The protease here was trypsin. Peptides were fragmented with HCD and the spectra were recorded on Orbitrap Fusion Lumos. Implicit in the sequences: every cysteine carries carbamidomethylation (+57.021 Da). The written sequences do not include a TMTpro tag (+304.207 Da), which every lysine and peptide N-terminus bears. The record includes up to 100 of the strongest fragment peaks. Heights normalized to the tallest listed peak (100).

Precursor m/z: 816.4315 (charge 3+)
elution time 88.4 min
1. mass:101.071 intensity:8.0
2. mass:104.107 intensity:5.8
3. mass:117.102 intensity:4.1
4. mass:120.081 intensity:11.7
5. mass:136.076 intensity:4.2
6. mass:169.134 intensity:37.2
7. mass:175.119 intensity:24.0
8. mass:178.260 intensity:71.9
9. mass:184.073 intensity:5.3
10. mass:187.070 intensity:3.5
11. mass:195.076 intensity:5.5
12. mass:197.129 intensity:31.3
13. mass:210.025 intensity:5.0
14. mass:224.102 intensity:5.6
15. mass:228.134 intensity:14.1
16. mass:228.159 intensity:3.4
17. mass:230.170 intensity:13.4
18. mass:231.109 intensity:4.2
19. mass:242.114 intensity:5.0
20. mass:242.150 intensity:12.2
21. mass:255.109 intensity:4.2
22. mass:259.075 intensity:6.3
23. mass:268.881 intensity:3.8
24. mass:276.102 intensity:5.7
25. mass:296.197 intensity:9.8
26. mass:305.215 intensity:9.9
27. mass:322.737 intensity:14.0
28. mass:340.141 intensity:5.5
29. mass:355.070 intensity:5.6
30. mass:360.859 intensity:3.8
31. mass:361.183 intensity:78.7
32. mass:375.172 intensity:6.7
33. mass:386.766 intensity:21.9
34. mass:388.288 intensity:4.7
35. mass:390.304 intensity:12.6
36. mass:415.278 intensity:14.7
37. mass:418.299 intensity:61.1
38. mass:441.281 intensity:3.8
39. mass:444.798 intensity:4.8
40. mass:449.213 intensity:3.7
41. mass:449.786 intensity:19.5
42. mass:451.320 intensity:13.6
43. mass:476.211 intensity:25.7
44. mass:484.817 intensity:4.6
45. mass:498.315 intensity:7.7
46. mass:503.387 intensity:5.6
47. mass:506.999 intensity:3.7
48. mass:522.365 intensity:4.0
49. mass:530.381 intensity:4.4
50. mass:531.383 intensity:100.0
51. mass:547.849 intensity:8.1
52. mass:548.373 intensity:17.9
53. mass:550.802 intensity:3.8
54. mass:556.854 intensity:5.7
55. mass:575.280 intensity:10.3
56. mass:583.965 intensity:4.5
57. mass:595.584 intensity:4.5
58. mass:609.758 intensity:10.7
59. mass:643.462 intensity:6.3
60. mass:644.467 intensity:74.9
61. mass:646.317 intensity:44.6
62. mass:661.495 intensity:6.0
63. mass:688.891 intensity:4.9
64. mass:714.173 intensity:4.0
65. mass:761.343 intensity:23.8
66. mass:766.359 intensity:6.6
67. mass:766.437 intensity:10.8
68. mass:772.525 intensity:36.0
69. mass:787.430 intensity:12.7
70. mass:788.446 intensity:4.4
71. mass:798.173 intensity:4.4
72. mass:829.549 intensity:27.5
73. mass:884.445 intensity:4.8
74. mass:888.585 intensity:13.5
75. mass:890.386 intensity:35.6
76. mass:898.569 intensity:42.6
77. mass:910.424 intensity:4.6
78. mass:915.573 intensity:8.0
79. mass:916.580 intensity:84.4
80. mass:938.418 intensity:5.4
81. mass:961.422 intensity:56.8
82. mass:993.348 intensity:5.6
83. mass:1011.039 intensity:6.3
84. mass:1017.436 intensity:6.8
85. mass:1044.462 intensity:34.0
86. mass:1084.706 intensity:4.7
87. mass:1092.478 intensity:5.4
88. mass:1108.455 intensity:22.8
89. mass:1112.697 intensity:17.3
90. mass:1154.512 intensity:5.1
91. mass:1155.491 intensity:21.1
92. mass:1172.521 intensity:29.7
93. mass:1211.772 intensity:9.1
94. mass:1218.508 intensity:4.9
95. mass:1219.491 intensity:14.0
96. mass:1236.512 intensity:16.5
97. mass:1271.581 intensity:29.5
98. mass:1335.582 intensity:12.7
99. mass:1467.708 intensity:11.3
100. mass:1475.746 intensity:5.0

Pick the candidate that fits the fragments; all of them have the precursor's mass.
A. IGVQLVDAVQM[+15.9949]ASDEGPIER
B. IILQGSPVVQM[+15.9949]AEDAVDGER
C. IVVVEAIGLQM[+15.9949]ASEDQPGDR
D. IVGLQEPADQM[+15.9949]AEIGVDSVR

B, which is IILQGSPVVQM[+15.9949]AEDAVDGER. A count of matched b and y ions gives 2 for A, 20 for B, 3 for C and 2 for D.

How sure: high
Labelled peaks: 531.383: b2 | 916.580: b6 | 361.183: y3 | 644.467: b3 | 418.299: b1 | 961.422: y9 | 646.317: y6 | 898.569: b6-H2O | 169.134: int. PV-CO | 772.525: b4 | 890.386: y8 | 1044.462: y10-CH4SO | 197.129: int. PV | 1172.521: y11-CH4SO | 1271.581: y12-CH4SO | 829.549: b5 | 476.211: y4 | 175.119: y1 | 761.343: y7 | 1108.455: y10 | 1112.697: b8 | 1236.512: y11 | 228.134: int. VQ | 1219.491: y11-NH3 | 888.585: a6 | 1335.582: y12 | 390.304: a1 | 242.150: int. LQ | 1467.708: y14-CH4SO | 609.758: y11-H2O^2 | 575.280: y5 | 305.215: cleaved tag | 296.197: int. PVV | 1211.772: b9 | 101.071: Q immonium | 375.172: int. VQM[+15.9949] | 766.359: y14^2 | 276.102: int. QM[+15.9949] | 503.387: a2 | 224.102: int. GSP-H2O | 242.114: int. GSP | 1218.508: y11-H2O | 1084.706: a8 | 187.070: int. DA